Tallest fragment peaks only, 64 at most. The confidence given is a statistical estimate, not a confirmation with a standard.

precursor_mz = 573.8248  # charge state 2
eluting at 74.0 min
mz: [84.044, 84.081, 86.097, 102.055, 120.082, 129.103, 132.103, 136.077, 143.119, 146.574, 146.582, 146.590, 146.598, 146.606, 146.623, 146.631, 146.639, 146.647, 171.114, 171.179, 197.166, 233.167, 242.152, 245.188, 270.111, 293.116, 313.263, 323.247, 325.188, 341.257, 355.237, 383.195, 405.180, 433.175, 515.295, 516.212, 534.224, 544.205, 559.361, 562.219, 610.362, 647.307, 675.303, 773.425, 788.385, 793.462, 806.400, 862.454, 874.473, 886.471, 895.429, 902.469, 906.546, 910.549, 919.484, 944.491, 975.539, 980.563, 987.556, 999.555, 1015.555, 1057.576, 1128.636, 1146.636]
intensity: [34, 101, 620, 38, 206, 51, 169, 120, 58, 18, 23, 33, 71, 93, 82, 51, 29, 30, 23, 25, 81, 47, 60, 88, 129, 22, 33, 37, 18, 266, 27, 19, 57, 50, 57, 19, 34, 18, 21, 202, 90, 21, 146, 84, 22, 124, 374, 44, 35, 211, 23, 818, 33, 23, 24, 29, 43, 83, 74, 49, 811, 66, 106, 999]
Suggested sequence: KVLPGDYEIL
Confidence in the match: secure, 99%
Next best: none in contention
Modified residues: none | Precursor mass error: +1.6 ppm | Bond coverage: 6 of 9 | Precursor neutral mass: 1145.635 Da
Interpreted peaks:
- 84.044: imm E-18
- 84.081: imm K-17
- 86.097: imm L/I
- 102.055: imm E
- 132.103: y1
- 136.077: imm Y
- 245.188: y2
- 270.111: int(PGD)
- 293.116: int(YE)
- 313.263: a3
- 323.247: b3-18
- 341.257: b3
- 383.195: int(LPGD)
- 433.175: int(PGDY)
- 562.219: int(PGDYE)
- 610.362: b6
- 675.303: int(PGDYEI)
- 773.425: b7
- 788.385: y7-18
- 806.400: y7
- 874.473: a8
- 902.469: b8
- 919.484: y8
- 987.556: a9
- 1015.555: b9

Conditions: The sample is from Homo sapiens. Sample details: run type: fraction series; strain: SK-N-MC expressing HLA-A*02:01; material: cells; health: Ewing sarcoma; treatment: untreated; extract: HLA class I peptides (bb7.2 immunoprecipitation); fraction: 5. Peptides analyzed as is, no protease digest. The instrument used was Orbitrap Fusion.